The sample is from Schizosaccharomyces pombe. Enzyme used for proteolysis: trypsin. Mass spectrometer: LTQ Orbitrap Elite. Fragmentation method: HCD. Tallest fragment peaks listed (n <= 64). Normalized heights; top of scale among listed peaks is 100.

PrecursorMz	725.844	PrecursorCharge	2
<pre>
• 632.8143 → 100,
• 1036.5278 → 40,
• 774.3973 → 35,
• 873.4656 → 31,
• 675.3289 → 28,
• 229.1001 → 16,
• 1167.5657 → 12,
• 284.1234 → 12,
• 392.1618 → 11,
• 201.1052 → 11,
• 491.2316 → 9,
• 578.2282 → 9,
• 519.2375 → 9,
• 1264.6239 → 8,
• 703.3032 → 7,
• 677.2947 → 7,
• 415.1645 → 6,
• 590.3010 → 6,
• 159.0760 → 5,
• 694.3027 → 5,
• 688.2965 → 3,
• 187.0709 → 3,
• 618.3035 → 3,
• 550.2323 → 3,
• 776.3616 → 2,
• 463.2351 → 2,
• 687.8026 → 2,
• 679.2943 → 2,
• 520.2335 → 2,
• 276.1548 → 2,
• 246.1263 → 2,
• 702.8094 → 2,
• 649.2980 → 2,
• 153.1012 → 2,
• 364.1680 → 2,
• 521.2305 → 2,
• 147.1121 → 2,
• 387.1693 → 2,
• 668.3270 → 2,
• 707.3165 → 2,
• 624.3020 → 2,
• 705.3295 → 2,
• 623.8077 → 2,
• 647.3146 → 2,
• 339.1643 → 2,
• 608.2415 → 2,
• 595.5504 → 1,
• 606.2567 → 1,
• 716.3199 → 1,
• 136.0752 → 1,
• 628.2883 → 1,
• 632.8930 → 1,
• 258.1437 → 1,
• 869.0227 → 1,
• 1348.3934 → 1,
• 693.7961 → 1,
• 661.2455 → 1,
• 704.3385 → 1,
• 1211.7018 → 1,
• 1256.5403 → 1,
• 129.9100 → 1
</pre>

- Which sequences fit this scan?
  DAPMYVVGVNEEK [very strong, 99%]

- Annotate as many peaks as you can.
  147.1121 -> y1 | 276.1548 -> y2 | 519.2375 -> y4 | 618.3035 -> y5 | 675.3289 -> y6 | 774.3973 -> y7 | 873.4656 -> y8 | 1036.5278 -> y9 | 1167.5657 -> y10 | 1264.6239 -> y11 | 632.8143 -> y11^2 | 668.3270 -> y12^2 | 187.0709 -> b2 | 284.1234 -> b3 | 415.1645 -> b4 | 578.2282 -> b5 | 677.2947 -> b6 | 776.3616 -> b7 | 258.1437 -> y2-H2O | 623.8077 -> y11-H2O^2 | 624.3020 -> y11-NH3^2 | 159.0760 -> a2 | 387.1693 -> a4 | 550.2323 -> a5 | 649.2980 -> a6 | 201.1052 -> internal-PM-CO | 229.1001 -> internal-PM | 392.1618 -> internal-PMY | 491.2316 -> internal-PMYV | 590.3010 -> internal-PMYVV | 136.0752 -> immonium Y

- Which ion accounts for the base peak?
  The peak at m/z 632.8143 is the ion y11^2, which here means the last 11 residues (PMYVVGVNEEK), charge 2+.

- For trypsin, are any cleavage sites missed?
  Missed cleavages: none.